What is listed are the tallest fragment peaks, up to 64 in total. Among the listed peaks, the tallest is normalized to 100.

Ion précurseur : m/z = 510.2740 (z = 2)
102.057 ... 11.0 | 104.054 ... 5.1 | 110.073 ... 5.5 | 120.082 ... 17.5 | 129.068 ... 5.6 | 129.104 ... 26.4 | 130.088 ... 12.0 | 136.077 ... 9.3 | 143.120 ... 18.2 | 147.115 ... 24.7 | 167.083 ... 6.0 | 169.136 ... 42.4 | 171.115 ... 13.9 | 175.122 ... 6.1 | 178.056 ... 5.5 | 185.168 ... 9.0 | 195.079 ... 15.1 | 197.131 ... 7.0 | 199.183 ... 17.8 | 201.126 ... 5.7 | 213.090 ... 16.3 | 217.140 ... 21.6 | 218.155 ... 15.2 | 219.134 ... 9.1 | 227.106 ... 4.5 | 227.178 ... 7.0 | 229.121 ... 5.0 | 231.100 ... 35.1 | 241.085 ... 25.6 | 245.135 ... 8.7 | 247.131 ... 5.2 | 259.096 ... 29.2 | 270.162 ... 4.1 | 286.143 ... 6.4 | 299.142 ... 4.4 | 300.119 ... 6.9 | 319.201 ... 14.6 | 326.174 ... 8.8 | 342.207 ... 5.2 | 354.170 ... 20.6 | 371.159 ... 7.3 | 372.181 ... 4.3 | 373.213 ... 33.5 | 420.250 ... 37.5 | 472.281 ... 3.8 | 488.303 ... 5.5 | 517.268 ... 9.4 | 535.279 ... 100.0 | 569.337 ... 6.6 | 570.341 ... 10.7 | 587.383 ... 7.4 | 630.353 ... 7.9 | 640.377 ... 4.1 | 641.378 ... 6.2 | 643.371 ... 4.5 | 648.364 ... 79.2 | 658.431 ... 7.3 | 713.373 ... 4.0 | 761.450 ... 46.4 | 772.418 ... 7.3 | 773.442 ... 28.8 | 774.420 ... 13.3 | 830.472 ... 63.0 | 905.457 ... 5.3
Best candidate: EELLDTTAK - 99%
Molecular formula: C43H74N10O18 | Calculated monoisotopic mass: 1018.5183 Da | Intensity explained: 53% | Cleavages seen: 7 of 8 | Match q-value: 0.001 | Observed mass: 1018.533 Da | Residues whose order the peaks leave open: none
Identified fragments: 147.115 (y1); 218.155 (y2); 319.201 (y3); 420.250 (y4); 535.279 (y5); 648.364 (y6); 761.450 (y7); 259.096 (b2); 372.181 (b3); 129.104 (y1-H2O); 130.088 (y1-NH3); 201.126 (y2-NH3); 517.268 (y5-H2O); 630.353 (y6-H2O); 241.085 (b2-H2O); 354.170 (b3-H2O); 102.057 (a1); 231.100 (a2); 199.183 (LL-CO internal); 227.178 (LL internal); 229.121 (LD internal); 342.207 (LLD internal)

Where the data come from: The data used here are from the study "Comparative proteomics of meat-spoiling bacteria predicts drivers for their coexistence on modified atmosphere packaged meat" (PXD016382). Sample details: material: bacterial cells; medium: meat simulation medium; time: exponential growth phase. The protein sample was treated with trypsin for digestion. The peptide ions were fragmented by HCD; the mass spectrometer was Q Exactive HF-X.